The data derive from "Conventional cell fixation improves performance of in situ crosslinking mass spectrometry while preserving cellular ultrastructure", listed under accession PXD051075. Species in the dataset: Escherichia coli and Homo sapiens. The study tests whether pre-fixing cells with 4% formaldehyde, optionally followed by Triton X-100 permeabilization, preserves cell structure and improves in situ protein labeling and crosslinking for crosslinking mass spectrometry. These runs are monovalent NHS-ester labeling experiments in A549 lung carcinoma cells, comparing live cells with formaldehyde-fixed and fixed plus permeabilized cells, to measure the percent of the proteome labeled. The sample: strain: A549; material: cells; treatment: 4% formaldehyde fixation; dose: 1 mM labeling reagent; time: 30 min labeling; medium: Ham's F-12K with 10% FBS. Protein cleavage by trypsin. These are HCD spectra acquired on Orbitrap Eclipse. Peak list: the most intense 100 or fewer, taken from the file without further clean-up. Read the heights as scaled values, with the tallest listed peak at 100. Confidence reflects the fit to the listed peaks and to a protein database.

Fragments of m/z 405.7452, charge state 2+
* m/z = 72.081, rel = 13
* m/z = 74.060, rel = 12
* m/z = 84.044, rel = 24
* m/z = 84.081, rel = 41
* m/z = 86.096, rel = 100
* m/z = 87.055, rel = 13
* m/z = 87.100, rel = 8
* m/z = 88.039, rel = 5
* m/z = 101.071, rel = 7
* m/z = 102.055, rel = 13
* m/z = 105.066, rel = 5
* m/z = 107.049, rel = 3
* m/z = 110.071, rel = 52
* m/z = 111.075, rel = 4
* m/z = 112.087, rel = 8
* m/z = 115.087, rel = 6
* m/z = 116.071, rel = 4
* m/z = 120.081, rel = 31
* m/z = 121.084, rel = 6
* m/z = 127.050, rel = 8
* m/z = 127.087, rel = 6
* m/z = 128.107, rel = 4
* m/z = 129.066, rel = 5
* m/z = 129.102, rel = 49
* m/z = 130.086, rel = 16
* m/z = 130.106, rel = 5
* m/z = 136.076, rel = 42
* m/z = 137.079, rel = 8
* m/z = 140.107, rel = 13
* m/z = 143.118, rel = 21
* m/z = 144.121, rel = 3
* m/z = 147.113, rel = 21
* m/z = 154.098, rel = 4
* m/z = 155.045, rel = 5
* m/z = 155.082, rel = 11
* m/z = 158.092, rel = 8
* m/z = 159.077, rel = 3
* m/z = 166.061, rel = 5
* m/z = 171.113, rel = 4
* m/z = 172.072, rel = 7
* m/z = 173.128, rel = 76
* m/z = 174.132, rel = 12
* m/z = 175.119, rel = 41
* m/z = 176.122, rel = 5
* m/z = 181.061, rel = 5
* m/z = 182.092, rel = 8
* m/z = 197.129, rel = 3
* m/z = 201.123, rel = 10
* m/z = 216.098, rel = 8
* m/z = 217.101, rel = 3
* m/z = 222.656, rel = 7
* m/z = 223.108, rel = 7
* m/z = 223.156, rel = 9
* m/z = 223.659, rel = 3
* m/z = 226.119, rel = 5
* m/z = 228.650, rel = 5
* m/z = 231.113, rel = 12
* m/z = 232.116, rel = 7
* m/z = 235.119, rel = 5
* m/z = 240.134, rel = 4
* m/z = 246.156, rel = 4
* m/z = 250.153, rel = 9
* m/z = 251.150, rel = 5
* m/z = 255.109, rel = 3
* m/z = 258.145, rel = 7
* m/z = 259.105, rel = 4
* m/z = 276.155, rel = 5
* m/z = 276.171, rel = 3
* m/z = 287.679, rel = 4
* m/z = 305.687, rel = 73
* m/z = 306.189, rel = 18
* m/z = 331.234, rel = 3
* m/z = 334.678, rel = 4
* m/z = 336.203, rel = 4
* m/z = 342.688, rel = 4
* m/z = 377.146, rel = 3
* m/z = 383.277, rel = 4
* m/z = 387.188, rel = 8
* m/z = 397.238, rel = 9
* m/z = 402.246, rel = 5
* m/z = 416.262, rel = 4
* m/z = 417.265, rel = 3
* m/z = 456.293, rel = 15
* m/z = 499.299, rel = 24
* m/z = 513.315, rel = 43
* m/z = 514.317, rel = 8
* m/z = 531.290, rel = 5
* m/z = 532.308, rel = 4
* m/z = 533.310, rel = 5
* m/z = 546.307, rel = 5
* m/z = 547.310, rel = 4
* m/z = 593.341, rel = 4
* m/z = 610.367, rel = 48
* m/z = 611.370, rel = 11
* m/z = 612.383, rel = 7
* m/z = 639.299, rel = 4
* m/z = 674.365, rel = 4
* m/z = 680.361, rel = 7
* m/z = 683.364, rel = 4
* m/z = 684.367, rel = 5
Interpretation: SLPGPK[+56.0262]R - 90%
PTMs: propionylation on K6
Molecular formula: C36H63N11O10
Mass error: -0.1 ppm
Explained intensity: 40%
Bonds covered: 4 of 6
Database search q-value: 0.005
Protein: ATP-dependent RNA helicase DHX15 (DHX15, O43143)
Protein positions: 180-186
Order not fixed by the main ion series: S1-L2, P5-K6
Peak annotations: 86.096 is Imm-L/I, 173.128 is a2, 305.687 is y5 2+, 610.367 is y5, 513.315 is y4, 175.119 is y1, 306.189 is y5 2+ iso1, 456.293 is y3, 174.132 is a2 iso1, 611.370 is y5 iso1, 201.123 is b2, 87.100 is Imm-L/I iso1, 514.317 is y4 iso1, 112.087 is Imm-R-NH3, 158.092 is y1-NH3, 176.122 is y1 iso1, 593.341 is y5-NH3